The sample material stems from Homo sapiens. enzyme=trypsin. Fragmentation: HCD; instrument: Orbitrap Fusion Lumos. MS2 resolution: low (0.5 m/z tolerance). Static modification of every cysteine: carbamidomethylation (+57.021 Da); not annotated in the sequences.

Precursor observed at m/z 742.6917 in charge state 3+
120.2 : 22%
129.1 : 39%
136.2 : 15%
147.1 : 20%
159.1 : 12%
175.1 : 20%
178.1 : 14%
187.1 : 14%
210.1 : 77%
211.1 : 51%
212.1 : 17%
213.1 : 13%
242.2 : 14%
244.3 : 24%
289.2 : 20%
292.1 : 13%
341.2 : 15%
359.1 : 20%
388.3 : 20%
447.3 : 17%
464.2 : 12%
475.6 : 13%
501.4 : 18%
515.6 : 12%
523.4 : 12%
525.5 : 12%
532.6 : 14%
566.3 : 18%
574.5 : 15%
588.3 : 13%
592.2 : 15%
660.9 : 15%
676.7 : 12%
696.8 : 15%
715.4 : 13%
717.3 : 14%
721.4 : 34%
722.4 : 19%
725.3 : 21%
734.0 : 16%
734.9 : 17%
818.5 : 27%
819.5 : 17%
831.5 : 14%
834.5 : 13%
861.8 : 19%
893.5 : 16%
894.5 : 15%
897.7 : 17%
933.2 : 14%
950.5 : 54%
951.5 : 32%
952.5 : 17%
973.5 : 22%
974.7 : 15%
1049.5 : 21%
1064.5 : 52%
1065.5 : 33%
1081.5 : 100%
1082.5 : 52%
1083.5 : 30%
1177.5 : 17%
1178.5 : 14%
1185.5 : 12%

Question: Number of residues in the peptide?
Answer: 21 residues in total.

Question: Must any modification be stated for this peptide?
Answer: No.

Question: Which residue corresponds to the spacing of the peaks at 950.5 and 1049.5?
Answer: Gap: 99.0 | Match: valine (V) | Residue mass: 99.1

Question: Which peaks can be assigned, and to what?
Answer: y1+ +K at 147.1 | y3+ +PD at 359.1 | y8+ at 893.5 | y8++ at 447.3 | y9+ +G at 950.5 | y10+ +V at 1049.5 | y10++ at 525.5 | b5+ at 464.2 | b6+ +K at 592.2 | b10+ at 1064.5 | b10++ at 532.6 | b11+ +I at 1177.5 | y1-H2O+ at 129.1 | y3-H2O+ at 341.2 | b15-H2O++ at 715.4 | imm F at 120.2 | imm Y at 136.2 | y9+ isotope at 951.5 | b10+ isotope at 1065.5 | b11+ isotope at 1178.5

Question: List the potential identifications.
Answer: GGFSDKDLEDIVGGGEYKPDK
Conf.: 0.99

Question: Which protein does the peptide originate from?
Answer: CD99 antigen-like protein 2 (CD99L2, Q8TCZ2), residues 143 to 163.